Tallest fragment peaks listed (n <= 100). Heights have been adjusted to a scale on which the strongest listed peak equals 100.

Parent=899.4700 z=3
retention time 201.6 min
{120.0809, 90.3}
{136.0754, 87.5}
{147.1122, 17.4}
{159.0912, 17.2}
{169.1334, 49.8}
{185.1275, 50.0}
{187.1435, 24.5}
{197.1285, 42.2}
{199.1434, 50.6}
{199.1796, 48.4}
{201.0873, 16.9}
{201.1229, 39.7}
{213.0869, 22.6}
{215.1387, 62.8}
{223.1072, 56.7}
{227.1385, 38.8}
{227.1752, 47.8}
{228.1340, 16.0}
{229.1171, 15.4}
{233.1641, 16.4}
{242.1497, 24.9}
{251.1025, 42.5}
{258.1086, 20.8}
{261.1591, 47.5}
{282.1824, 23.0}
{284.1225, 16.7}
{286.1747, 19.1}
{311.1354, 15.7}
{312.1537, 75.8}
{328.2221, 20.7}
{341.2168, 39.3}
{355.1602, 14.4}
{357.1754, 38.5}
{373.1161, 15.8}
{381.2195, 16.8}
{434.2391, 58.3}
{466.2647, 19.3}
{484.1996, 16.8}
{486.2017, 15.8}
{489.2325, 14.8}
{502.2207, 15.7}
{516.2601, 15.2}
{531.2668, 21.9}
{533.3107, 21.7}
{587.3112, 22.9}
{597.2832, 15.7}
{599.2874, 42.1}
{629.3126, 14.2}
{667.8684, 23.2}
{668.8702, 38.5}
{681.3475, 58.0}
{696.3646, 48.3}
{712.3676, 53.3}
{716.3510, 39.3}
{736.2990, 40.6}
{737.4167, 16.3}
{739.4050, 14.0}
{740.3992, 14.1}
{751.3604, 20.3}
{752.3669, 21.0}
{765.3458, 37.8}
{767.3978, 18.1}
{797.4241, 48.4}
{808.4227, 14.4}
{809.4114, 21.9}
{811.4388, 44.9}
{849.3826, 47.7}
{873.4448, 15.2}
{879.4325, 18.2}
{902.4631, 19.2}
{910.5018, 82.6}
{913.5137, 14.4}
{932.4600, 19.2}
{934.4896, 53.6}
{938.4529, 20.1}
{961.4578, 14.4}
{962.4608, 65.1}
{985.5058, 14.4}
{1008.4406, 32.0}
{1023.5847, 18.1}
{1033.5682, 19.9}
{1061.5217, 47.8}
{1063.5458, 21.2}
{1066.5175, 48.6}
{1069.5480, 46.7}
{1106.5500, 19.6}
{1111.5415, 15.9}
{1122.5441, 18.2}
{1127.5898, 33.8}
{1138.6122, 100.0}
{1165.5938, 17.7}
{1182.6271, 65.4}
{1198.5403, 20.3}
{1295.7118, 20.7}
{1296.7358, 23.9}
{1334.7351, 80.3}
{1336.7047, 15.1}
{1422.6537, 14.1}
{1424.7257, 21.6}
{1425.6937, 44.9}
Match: YSPDC(cam)IIIVVSNPVDILTYVTWK via the M+1 peak (about even, 55%); or YSPDC(cam)IIIVVSN(deam)PVDILTYVTWK (less likely, 35%)
Source protein: L-lactate dehydrogenase B chain (LDHB, P07195)
Protein positions: 128-150
Organism: Homo sapiens
Precursor neutral mass: 2695.388 Da (M+1 peak)
Fragment ions (first sequence): 1138.61 y9, 136.08 imm. Y, 910.50 y7, 1334.74 y11, 312.15 PVD internal, 962.46 b8, 434.24 y3, 223.11 a2, 712.37 PDC(cam)III internal, 797.42 y6, 696.36 y5, 1061.52 b9, 849.38 b7, 251.10 b2, 599.29 PDC(cam)II internal, 736.30 b6, 667.87 y11++, 533.31 y4, 328.22 ILT internal, 286.17 VVS internal, 1023.58 y8, 147.11 y1, 159.09 imm. W, 486.20 PDC(cam)I internal, 373.12 PDC(cam) internal

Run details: The specimen is from Homo sapiens. Sample conditions: material: cells. Digestion was done with trypsin. Fragmentation was carried out by HCD.